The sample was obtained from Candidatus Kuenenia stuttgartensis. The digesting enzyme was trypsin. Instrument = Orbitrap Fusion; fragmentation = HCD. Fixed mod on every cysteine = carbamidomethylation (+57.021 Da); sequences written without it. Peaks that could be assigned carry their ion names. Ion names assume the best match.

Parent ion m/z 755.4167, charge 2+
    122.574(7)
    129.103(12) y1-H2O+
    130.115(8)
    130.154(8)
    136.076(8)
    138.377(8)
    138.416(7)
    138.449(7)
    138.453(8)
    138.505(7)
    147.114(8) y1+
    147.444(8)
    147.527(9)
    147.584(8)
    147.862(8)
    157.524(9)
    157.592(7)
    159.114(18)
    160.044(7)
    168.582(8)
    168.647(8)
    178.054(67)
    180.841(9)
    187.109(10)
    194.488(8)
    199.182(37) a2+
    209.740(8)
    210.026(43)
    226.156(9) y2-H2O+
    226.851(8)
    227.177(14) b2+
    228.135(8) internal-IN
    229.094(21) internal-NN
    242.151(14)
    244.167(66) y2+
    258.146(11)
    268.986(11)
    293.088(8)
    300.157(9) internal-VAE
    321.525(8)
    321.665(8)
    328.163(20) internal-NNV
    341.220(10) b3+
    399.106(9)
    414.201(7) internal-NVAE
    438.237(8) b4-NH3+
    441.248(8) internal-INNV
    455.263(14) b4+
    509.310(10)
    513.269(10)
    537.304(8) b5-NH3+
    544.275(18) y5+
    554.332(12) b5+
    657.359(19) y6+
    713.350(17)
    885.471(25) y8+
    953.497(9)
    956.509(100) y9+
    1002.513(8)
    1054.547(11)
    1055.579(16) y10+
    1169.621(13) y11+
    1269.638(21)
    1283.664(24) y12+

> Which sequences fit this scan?
LINNVAEVINADPK
ID confidence: 99%

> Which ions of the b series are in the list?
b2, b3, b4 and b5.